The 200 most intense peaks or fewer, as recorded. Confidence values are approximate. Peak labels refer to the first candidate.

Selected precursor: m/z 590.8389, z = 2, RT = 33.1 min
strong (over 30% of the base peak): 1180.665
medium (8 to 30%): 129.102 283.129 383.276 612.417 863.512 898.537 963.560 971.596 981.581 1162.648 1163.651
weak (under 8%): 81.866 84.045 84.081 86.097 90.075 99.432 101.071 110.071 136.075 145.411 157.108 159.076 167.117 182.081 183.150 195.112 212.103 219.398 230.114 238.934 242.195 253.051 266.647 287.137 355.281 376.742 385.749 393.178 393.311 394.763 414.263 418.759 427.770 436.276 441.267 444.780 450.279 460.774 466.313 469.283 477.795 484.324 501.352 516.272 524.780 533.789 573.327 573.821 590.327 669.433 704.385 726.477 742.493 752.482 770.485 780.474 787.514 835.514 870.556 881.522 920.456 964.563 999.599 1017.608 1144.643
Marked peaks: [(84.045, "immonium Q-NH3"), (84.081, "immonium K-NH3"), (86.097, "immonium L/I"), (101.071, "immonium Q"), (136.075, "immonium Y"), (182.081, "y1+"), (242.195, "a2+"), (283.129, "y2+"), (287.137, "int GTQ"), (355.281, "a3+"), (376.742, "b7-H2O++"), (383.276, "b3+"), (385.749, "b7++"), (393.178, "y3-H2O+"), (441.267, "b8-NH3++"), (466.313, "b4-H2O+"), (484.324, "b4+"), (612.417, "b5+"), (669.433, "b6+"), (742.493, "a7+"), (752.482, "b7-H2O+"), (770.485, "b7+"), (870.556, "a8+"), (881.522, "b8-NH3+"), (898.537, "b8+"), (971.596, "a9+"), (981.581, "b9-H2O+"), (999.599, "b9+"), (1180.665, "p+")]
Proposed peptide: RIITKGTQTY - confident
Mods: none | Formula: C52H89N15O16 | Theoretical neutral mass: 1179.6612 Da | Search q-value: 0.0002 | Source protein: DNA mismatch repair protein Msh6 (MSH6, P52701) | Observed mass: 1179.663 Da

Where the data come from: Organism: Homo sapiens. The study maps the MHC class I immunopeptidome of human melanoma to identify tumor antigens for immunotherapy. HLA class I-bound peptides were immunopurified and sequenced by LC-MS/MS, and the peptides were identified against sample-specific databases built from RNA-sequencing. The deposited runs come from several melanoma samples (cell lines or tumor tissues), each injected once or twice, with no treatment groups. Experimental condition: extract: MHC class I immunoprecipitated peptides. The peptides under study were measured in the absence of a protease digestion step. MS used: orbitrap.